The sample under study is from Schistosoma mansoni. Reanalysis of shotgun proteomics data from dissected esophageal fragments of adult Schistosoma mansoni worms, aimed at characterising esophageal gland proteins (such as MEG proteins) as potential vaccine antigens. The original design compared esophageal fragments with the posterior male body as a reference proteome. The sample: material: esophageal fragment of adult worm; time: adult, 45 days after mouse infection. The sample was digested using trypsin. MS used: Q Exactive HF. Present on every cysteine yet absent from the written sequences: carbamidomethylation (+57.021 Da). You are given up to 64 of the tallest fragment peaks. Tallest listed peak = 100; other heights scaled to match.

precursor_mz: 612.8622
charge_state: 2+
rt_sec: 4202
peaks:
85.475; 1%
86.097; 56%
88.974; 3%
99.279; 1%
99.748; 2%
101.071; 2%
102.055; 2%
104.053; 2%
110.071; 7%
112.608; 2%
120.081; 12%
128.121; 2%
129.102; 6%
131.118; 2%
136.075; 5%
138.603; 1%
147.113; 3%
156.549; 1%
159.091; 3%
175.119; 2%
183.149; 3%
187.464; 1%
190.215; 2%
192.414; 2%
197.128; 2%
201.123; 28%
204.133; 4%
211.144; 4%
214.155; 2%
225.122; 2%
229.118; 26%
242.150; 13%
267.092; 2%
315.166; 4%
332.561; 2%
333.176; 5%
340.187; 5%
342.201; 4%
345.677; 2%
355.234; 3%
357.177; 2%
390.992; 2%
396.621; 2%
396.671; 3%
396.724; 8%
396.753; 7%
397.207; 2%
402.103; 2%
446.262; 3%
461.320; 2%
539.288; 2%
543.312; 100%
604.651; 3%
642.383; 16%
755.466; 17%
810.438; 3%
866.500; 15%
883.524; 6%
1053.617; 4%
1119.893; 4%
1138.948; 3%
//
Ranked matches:
1. DLIQLVPLEGK, probability 99%
Modified residues: none | Elemental formula: C56H97N13O17 | Theoretical neutral mass: 1223.7125 Da | Mass error: -2.2 ppm | Intensity explained: 75% | Backbone bonds with an ion: 9 of 10 | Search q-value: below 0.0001 | Neutral mass: 1223.710 Da
Explained peaks: 86.097 (L/I immonium), 101.071 (Q immonium), 102.055 (E immonium), 129.102 (y1-H2O), 147.113 (y1), 183.149 (internal PL-CO), 197.128 (internal VP), 201.123 (a2), 204.133 (y2), 211.144 (internal PL), 214.155 (internal IQ-CO), 229.118 (b2), 242.150 (internal IQ), 315.166 (y3-H2O), 333.176 (y3), 340.187 (internal PLE), 342.201 (b3), 355.234 (internal LIQ), 397.207 (internal PLEG), 446.262 (y4), 543.312 (y5), 642.383 (y6), 755.466 (y7), 866.500 (y8-NH3), 883.524 (y8)